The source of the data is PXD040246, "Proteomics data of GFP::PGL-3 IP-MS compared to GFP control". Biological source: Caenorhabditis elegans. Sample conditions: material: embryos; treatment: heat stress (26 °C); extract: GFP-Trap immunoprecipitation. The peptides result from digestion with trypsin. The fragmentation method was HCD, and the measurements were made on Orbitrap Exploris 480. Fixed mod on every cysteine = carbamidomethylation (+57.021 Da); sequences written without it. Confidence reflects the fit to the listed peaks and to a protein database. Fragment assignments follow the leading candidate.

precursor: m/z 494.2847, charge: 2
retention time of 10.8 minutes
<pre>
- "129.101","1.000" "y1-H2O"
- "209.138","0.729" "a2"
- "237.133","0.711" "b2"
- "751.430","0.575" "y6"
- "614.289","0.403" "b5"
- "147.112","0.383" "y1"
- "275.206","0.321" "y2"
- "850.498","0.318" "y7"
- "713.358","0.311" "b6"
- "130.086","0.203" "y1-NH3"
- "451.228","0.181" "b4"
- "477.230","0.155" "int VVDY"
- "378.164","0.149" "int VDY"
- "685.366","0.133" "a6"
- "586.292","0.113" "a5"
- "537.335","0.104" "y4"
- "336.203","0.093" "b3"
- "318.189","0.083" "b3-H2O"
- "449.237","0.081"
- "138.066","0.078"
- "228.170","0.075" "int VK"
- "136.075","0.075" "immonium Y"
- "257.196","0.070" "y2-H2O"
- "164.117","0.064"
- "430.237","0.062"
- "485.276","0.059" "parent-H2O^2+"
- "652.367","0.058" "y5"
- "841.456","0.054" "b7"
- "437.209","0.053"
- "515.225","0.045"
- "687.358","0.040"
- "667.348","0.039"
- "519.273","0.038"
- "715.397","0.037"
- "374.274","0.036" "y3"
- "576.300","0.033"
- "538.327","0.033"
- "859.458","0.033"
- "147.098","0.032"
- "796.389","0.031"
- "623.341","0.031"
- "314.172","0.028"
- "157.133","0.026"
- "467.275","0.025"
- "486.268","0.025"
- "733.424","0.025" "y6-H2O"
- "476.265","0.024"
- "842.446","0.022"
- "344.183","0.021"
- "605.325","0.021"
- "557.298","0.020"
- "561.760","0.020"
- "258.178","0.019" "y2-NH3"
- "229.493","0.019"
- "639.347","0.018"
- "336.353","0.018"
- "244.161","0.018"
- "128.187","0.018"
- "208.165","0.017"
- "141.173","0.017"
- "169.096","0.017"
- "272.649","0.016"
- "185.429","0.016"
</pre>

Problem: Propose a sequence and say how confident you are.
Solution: HVVDYVKK (confidence 0.99)

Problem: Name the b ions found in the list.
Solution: b2, b3, b4, b5, b6 and b7.

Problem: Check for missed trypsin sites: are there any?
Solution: Yes; the enzyme missed 1, after K7.

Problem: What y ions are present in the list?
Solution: y1, y2, y3, y4, y5, y6 and y7.